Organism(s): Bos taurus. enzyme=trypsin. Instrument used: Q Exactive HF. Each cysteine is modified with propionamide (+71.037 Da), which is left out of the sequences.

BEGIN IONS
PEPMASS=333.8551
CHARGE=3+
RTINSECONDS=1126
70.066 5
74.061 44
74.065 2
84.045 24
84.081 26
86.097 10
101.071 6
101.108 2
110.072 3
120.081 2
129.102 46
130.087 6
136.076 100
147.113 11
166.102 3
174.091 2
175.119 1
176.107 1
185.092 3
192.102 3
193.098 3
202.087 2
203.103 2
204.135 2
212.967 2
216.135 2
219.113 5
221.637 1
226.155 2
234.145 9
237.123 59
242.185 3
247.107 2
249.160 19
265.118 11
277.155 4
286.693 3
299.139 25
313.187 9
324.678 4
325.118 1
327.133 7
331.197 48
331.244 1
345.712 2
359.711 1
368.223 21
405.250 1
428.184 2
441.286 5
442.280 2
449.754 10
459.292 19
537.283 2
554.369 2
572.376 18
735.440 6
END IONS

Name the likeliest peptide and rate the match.
#1 TYYLKPSK | 0.99

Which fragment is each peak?
136.076 → imm Y
237.123 → a2
331.197 → y3
129.102 → y1-H2O
74.061 → y1++
84.081 → imm K-NH3
299.139 → YY-CO internal
368.223 → y6++
249.160 → YL-CO internal
459.292 → y4
572.376 → y5
147.113 → y1
265.118 → b2
449.754 → y7++
86.097 → imm L/I
234.145 → y2
313.187 → y3-H2O
327.133 → YY internal
130.087 → y1-NH3
735.440 → y6
441.286 → y4-H2O
70.066 → imm P
277.155 → YL internal
166.102 → y3++
242.185 → LK internal
286.693 → y5++
185.092 → PS internal
216.135 → y2-H2O
247.107 → b2-H2O
226.155 → KP internal
554.369 → y5-H2O
428.184 → b3
101.108 → imm K
221.637 → y4-NH3++
405.250 → YLK internal
359.711 → y6-NH3++

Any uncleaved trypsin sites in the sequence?
Zero missed sites.

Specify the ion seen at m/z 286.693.
m/z 286.693, ion y5++, the last 5 residues (LKPSK), charge 2+.

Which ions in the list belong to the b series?
b2 and b3.

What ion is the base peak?
m/z: 136.076 | Ion: imm Y | Description: the immonium ion of tyrosine